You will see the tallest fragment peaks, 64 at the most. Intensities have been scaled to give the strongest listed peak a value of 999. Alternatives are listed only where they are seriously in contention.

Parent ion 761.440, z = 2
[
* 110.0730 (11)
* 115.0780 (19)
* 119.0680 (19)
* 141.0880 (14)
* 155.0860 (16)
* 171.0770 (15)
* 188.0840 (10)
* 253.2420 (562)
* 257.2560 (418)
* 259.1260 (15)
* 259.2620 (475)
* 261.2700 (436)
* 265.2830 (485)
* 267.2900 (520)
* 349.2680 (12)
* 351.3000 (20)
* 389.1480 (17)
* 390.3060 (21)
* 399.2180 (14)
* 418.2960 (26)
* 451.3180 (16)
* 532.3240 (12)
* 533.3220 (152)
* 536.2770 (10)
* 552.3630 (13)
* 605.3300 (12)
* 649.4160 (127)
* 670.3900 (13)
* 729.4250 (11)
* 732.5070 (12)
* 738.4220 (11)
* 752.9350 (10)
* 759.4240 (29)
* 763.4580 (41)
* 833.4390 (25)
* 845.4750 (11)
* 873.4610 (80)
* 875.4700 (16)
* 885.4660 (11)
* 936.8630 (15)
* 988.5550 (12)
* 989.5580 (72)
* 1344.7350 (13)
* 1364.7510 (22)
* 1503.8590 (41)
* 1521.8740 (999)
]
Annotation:
451.3180: y1
552.3630: y2
649.4160: y3
763.4580: y4
989.5580: y6
418.2960: b1
533.3220: b2
759.4240: b4
873.4610: b5
875.4700: y5-NH3
390.3060: a1
1521.8740: parent
Best match: [TMTpro]-LDPENPTK[TMTpro] (90%)
Modified residues: a TMTpro tag on the N-terminus and a TMTpro tag on K8
Elemental formula: C55[13C]14H114N12[15N]4O21
Calculated mass: 1520.8696 Da
Bonds covered: 6 of 7
Peptide ends: one end was not made by the enzyme

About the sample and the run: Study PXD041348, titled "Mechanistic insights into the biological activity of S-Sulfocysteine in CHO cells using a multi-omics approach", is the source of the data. Sampled organism(s): Cricetulus griseus. Cell pellets lysed in RIPA, reduced/alkylated, on-bead trypsin digestion (KingFisher), TMTpro 16plex labeling, mixed, high-pH reversed-phase fractionation; nanoLC on Aurora C18 column with timsTOF Pro in DDA-PASEF positive mode. Sample conditions: run type: fraction series; strain: CHO-K1 GS; material: cells; extract: tryptic peptides, high pH reversed-phase fraction; fraction: fraction 2. The proteins underwent trypsin digestion. The peptides were measured on timsTOF Pro.